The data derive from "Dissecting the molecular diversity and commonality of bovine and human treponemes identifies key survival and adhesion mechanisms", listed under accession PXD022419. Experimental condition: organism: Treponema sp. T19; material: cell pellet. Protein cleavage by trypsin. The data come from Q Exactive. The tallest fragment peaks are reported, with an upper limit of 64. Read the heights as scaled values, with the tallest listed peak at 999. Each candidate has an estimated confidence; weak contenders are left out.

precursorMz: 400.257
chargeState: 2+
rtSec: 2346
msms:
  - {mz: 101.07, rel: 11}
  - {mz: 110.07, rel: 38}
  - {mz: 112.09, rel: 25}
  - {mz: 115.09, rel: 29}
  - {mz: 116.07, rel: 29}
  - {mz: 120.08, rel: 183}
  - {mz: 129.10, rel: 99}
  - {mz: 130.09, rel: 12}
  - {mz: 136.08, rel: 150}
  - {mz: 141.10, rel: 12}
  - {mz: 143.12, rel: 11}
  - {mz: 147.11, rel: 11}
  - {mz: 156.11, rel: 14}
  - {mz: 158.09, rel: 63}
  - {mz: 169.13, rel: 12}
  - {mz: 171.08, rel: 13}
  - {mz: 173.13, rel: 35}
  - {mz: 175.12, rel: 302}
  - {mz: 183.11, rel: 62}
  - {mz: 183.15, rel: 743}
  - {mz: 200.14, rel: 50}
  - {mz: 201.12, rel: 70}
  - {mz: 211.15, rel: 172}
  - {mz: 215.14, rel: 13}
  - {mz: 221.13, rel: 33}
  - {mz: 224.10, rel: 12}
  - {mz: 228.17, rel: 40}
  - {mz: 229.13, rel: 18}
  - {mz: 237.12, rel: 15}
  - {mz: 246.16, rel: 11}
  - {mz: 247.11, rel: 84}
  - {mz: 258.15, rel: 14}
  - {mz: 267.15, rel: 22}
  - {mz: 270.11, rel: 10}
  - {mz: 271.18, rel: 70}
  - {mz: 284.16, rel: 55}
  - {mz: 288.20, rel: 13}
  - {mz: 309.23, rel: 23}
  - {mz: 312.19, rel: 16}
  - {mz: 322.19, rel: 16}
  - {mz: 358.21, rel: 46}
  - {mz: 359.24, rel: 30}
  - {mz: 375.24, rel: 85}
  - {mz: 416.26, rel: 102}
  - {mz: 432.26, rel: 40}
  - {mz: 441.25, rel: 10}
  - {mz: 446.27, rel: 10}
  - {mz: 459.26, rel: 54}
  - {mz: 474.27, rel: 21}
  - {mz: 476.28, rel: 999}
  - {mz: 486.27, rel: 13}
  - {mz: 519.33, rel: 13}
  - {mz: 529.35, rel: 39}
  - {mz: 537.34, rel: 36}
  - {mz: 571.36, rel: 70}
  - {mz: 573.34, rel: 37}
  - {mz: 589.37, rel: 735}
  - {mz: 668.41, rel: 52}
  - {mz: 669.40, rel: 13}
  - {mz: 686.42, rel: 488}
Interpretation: IPLSTLR, 0.90
Mods: none
Formula: C36H66N10O10
Theoretical neutral mass: 798.4963 Da
Share of listed intensity explained: 72%
Observed mass: 798.499 Da
Fragment matches: {"immonium R-NH3": 112.09, "y1-NH3": 158.09, "internal LS-CO": 173.13, "y1": 175.12, "internal LS-H2O": 183.11, "a2": 183.15, "internal LS": 201.12, "b2": 211.15, "internal TL": 215.14, "y2-NH3": 271.18, "y2": 288.20, "y4-NH3": 459.26, "y4": 476.28, "y5-H2O": 571.36, "y5": 589.37, "y6-H2O": 668.41, "y6-NH3": 669.40, "y6": 686.42}